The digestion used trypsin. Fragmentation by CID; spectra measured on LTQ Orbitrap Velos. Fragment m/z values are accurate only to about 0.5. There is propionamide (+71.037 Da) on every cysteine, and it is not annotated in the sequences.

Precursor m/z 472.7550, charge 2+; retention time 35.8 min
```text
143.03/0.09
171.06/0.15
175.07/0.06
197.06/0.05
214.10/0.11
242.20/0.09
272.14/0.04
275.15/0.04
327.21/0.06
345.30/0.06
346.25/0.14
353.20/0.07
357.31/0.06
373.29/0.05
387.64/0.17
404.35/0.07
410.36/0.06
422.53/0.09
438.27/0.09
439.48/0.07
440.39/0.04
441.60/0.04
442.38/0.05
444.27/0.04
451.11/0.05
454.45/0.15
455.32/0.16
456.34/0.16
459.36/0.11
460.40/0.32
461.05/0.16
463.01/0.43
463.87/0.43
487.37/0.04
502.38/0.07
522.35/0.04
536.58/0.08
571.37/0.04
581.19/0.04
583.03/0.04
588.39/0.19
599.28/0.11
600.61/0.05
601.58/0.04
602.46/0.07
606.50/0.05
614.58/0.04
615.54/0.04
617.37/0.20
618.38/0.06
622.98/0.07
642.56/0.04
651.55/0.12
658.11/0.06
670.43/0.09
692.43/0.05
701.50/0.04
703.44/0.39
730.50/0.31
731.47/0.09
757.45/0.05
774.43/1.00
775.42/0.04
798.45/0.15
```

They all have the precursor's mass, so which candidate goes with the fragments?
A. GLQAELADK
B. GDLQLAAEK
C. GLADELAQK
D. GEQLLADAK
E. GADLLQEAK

Candidate C: GLADELAQK.

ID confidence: 0.99
Peaks accounted for: 143.03 a(2), 171.06 b(2), 214.10 a(3), 242.20 b(3), 275.15 y(2), 346.25 y(3), 357.31 b(4), 442.38 y(4)-NH3, 444.27 y(8)^2, 459.36 y(4), 463.87 precursor-H2O^2, 588.39 y(5), 599.28 b(6), 670.43 b(7), 703.44 y(6), 757.45 y(7)-NH3, 774.43 y(7), 775.42 y(7)+i, 798.45 b(8)